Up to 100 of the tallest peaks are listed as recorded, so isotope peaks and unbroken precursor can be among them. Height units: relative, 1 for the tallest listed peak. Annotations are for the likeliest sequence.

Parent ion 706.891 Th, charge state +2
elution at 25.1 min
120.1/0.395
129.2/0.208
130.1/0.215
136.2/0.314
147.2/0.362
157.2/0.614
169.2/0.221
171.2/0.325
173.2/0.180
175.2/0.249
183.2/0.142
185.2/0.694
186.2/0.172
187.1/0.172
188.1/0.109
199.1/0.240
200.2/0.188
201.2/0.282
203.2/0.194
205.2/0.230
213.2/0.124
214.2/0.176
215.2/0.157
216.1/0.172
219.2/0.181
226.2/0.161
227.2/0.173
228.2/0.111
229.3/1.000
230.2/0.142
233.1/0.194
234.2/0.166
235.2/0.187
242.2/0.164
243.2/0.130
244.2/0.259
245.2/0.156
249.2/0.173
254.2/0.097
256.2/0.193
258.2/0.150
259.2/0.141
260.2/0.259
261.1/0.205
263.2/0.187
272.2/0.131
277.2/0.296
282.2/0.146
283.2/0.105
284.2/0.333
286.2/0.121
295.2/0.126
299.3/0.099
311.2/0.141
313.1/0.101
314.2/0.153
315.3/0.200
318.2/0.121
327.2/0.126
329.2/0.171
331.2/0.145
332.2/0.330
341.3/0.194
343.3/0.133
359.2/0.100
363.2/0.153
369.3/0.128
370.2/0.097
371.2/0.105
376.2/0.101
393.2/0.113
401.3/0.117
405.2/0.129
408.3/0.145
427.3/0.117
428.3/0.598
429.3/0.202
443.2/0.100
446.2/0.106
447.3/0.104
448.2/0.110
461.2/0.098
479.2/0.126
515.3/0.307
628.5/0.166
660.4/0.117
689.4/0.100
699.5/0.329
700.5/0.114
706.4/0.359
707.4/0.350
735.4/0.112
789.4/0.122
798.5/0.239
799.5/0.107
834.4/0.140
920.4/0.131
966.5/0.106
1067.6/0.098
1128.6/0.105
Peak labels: 147.2 y_1 +K, 260.2 y_2 +I, 331.2 y_3 +A, 428.3 y_4 +P, 515.3 y_5 +S, 628.5 y_6 +L, 699.5 y_7 +A, 798.5 y_8 +V, 173.2 b_2 +GD, 272.2 b_3 +V, 130.1 y_1-NH3, 242.2 y_2-H2O, 314.2 y_3-NH3, 254.2 b_3-H2O, 244.2 a_3, 429.3 y_4 13C, 700.5 y_7 13C, 799.5 y_8 13C
Ranking:
1) GDVNTQVALSPAIK, 0.99
Share of listed intensity explained: 21% | Observed mass: 1411.767 Da

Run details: The sample comes from Apis mellifera. Experimental condition: material: hemocytes; extract: cell-surface tryptic shaving peptides. Enzymatic digestion was performed using trypsin. Instrument used: Orbitrap Exploris 240. Fragmentation used: HCD. MS2 resolution: low (0.5 m/z tolerance).